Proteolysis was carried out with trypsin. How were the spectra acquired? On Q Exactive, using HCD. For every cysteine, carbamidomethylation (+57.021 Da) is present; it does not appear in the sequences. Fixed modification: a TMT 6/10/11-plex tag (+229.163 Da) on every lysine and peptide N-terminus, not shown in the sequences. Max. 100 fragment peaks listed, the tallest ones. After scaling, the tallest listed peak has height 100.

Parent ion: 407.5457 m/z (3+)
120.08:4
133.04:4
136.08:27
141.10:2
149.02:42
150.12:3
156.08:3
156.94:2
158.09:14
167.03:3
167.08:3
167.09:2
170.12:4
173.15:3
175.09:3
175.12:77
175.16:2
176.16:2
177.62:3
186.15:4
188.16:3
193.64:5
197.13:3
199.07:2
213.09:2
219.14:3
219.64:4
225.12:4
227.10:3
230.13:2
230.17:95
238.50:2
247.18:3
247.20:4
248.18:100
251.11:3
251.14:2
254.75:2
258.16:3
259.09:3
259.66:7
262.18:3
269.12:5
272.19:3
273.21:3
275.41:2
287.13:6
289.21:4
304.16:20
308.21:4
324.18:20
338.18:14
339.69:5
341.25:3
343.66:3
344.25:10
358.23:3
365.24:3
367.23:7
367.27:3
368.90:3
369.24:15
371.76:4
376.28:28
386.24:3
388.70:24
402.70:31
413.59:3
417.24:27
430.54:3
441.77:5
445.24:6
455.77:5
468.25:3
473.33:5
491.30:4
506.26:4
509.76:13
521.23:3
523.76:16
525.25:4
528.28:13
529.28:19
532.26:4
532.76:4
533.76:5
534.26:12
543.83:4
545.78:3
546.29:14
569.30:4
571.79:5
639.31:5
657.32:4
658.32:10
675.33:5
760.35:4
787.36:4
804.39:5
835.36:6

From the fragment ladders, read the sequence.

The neutral mass of the precursor (m/z 407.5457, 3+) is 1219.615 Da.

The y series goes from the C-terminus, and its starting value is water plus a proton (19.018):
y1 175.12: +156.10 = R
y2 304.16: +129.04 = E
y3 417.24: +113.08 = L/I
y4 546.29: +129.05 = E
y6 835.36: +289.07 = perhaps C(+57.02) + E (order unknown)
Difference between MH+ and the last y ion: 385.26 = R with the terminal +229.16

Reading, N- to C-terminus: R<gap 289.07>ELER (unresolved stretches are given as masses). Each L may be isoleucine.

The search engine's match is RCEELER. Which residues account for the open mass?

Gap 289.07 -> C[Carbamidomethyl]E (289.073)
Calculated mass 1219.618 Da; observed 1219.615 Da.

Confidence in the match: 0.99
Ions assigned: 175.12 [y1]; 304.16 [y2]; 417.24 [y3]; 546.29 [y4]; 835.36 [y6]; 193.64 [b1^2]; 338.18 [b3^2]; 804.39 [b4]; 402.70 [b4^2]; 523.76 [b6^2]; 158.09 [y1-17]; 287.13 [y2-17]; 528.28 [y4-18]; 657.32 [y5-18]; 529.28 [b2-17]; 658.32 [b3-17]; 787.36 [b4-17]; 133.04 [imm C(cam)]; 230.17 [tag ion]